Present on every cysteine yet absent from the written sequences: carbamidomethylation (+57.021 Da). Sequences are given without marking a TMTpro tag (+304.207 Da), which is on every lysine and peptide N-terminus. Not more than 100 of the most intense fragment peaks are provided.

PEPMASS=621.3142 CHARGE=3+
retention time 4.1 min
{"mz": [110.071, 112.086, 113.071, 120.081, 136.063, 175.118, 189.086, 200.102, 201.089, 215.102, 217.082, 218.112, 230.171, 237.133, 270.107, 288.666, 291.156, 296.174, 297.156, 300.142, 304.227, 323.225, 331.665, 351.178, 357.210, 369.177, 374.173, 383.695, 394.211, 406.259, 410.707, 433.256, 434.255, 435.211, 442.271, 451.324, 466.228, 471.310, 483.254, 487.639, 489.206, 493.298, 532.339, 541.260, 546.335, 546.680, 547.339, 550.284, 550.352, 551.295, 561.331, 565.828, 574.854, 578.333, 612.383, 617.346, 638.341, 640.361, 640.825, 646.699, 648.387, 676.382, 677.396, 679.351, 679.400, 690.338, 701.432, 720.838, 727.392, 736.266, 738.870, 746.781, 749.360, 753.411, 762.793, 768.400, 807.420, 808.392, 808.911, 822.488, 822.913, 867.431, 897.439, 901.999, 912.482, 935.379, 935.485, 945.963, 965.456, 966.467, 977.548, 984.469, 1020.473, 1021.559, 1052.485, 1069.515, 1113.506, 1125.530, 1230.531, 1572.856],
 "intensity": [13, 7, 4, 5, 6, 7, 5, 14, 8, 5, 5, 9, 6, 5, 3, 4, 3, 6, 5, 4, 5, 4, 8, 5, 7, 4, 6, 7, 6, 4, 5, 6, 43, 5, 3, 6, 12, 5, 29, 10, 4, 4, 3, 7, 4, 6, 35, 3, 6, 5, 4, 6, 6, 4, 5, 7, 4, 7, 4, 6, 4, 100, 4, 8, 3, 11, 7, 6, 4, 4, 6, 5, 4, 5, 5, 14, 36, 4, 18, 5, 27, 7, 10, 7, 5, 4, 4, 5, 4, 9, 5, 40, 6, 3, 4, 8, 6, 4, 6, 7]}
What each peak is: y2 218.112, y5 483.254, y7 768.400, y8 897.439, y9 984.469, b1 434.255, b2 547.339, b3 676.382, b4 807.420, b9(2+) 690.338, b10(2+) 738.870, b12(2+) 822.913, y2-18 200.102, y2-17 201.089, y4-17 369.177, y5-17 466.228, y9-18 966.467, a1 406.259, a3 648.387, int SE-28 189.086, int SE 217.082, int PAQ 297.156, int IEM 374.173, imm R-17 112.086
Hits:
1) EIEMASEERPPAQA	very high
Formula: C72[13C]7H129N19[15N]2O28S | Monoisotopic mass: 1860.9212 Da | Precursor mass error: -0.2 ppm | Share of listed intensity explained: 52% | Protein: Microtubule-associated protein 4 (MAP4, P27816) | Location: 225-238 | Organism: Homo sapiens | Observed mass: 1860.921 Da | Termini: one end was not made by the enzyme

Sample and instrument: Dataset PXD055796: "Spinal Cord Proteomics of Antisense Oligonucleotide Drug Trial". This one is from Homo sapiens. The sample: run type: fraction series; material: spinal cord tissue; extract: high-pH reversed-phase peptide fraction; fraction: 25. Protein cleavage by trypsin. How were the spectra acquired? On Orbitrap Astral, using HCD.